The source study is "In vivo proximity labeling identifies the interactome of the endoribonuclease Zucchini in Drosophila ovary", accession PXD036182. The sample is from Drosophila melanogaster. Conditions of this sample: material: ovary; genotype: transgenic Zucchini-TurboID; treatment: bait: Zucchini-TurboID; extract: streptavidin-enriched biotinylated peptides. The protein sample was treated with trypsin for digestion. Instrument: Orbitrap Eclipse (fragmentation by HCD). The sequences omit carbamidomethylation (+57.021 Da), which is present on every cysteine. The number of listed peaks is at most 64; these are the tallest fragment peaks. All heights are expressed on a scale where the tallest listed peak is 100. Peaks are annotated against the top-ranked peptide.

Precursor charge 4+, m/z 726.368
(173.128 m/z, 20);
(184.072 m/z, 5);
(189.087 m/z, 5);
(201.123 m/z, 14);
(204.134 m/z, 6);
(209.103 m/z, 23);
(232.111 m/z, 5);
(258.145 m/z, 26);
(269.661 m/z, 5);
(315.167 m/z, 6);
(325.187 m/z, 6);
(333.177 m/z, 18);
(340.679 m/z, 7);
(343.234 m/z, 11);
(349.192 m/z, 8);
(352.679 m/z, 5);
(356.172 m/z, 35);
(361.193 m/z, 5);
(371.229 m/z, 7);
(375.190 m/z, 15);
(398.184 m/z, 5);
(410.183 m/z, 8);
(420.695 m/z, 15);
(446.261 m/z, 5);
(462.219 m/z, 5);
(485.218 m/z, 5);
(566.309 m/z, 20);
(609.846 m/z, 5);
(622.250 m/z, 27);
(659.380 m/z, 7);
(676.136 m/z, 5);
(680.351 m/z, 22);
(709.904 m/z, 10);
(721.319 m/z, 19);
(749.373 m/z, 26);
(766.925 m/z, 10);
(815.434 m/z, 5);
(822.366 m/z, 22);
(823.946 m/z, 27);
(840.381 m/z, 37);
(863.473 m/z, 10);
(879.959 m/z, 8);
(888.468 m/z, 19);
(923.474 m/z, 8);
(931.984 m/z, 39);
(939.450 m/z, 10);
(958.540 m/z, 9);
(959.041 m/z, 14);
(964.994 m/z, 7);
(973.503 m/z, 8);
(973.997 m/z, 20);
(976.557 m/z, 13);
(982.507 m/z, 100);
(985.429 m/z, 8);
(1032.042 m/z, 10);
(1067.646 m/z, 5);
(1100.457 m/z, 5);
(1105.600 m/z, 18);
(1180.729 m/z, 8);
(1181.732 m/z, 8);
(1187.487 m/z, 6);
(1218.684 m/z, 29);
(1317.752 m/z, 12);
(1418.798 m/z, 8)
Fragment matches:
ion	m/z
y3	333.18
y4	446.26
y7	863.47
y8	976.56
y9	1105.60
y10	1218.68
y10(2+)	609.85
y11	1317.75
y11(2+)	659.38
y12	1418.80
y12(2+)	709.90
y13(2+)	766.93
y14(2+)	823.95
y15(2+)	888.47
y16(2+)	931.98
y17(2+)	982.51
y18(2+)	1032.04
b2	209.10
b3	356.17
b5	566.31
b6	680.35
b6(2+)	340.68
b7	840.38
b7(2+)	420.70
b8	939.45
y2-H2O	258.15
y3-H2O	315.17
y8-H2O	958.54
y14-NH3(2+)	815.43
y15-NH3(2+)	879.96
y16-NH3(2+)	923.47
y17-H2O(2+)	973.50
y17-NH3(2+)	974.00
b7-H2O	822.37
internal VT-CO	173.13
internal TS	189.09
internal VT	201.12
internal PIN	325.19
internal PINC	485.22
Best match: AHFPINCVTSENNTVIEIRNFLGEK (99%)
Molecular formula: C127H200N36O40S
Explained intensity: 75%
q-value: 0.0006
Taxon: Drosophila melanogaster
Precursor neutral mass: 2901.443 Da
Specificity: one end was not made by the enzyme
Order not fixed by the main ion series: A1-H2, P4-I5, R19-F21, G23-K25